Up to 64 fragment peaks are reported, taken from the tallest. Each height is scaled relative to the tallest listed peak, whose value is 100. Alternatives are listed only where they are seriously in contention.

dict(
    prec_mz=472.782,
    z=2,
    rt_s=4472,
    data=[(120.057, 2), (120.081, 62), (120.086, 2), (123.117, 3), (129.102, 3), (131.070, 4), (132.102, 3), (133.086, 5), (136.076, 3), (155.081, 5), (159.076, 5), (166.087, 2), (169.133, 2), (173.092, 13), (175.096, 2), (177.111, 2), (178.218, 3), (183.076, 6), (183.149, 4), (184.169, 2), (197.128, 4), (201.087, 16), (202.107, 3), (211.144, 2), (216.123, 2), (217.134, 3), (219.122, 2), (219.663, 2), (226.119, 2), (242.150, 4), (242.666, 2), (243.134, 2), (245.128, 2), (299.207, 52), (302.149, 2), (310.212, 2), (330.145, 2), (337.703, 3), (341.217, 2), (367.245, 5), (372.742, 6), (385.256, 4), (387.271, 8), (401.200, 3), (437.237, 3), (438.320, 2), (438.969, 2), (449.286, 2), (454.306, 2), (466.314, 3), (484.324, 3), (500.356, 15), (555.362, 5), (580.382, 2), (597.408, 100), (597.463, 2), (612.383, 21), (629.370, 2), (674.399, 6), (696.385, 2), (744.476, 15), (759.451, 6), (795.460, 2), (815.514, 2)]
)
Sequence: EAFPLRVI
Certainty: near certain
Alternatives: none close
Modified residues: none | Chemical formula: C45H73N11O11 | Monoisotopic mass: 943.5491 Da | Share of listed intensity explained: 70% | Backbone bonds with an ion: 6 of 7 | Protein: Alpha-mannosidase 2x (MAN2A2, P49641) | Species: Homo sapiens | Order not shown by the fragments: R6-V7
Fragment assignments: 120.081 -> F immonium; 132.102 -> y1; 173.092 -> a2; 183.076 -> b2-H2O; 183.149 -> internal-PL-CO; 201.087 -> b2; 211.144 -> internal-PL; 217.134 -> internal-FP-CO; 245.128 -> internal-FP; 299.207 -> y5^2+; 330.145 -> b3-H2O; 367.245 -> internal-PLR; 372.742 -> y6^2+; 387.271 -> y3; 466.314 -> internal-PLRV; 500.356 -> y4; 580.382 -> y5-NH3; 597.408 -> y5; 696.385 -> b6-H2O; 744.476 -> y6; 815.514 -> y7
Further peaks fit a co-eluting peptide: DAFGGLPRL (2+), giving 385.256 -> y3; 555.362 -> y5; 612.383 -> y6; 759.451 -> y7

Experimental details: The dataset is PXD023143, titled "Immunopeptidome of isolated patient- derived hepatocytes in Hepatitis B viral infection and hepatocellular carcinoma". Organism of origin: Homo sapiens. Sample details: extract: HLA-I bound peptides (immunoprecipitation). The peptides were analyzed without enzymatic digestion. How were the spectra acquired? On Orbitrap Fusion Lumos, using HCD.